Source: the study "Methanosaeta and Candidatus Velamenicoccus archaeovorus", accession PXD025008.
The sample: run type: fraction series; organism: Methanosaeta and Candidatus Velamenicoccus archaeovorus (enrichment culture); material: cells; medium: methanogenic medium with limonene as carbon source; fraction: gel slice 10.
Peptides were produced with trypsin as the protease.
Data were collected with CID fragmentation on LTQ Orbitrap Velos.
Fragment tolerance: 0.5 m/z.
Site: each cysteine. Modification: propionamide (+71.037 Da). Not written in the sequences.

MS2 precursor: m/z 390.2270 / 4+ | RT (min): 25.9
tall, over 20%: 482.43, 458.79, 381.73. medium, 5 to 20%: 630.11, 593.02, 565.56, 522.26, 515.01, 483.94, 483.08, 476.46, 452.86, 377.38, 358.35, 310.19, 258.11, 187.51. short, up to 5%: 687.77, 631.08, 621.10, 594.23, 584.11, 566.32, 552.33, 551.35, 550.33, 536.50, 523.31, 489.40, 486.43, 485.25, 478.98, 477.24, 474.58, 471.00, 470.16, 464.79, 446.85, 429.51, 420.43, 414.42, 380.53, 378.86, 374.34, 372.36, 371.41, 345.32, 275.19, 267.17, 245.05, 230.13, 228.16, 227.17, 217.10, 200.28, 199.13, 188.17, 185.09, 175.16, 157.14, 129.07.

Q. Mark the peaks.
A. 187.51 is y3++ +VKK, 489.40 is y4 +D, 515.01 is y9++, 565.56 is y10++ +T, 377.38 is y10+++, 630.11 is y11++ +E, 458.79 is y12+++ +D, 482.43 is y13+++ +A, 185.09 is b2 +IA, 593.02 is b11++, 476.46 is y13-H2O+++, 157.14 is a2

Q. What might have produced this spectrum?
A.
#1 IADETGIKQIDVKK | confident

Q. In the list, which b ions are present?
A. b2 and b11.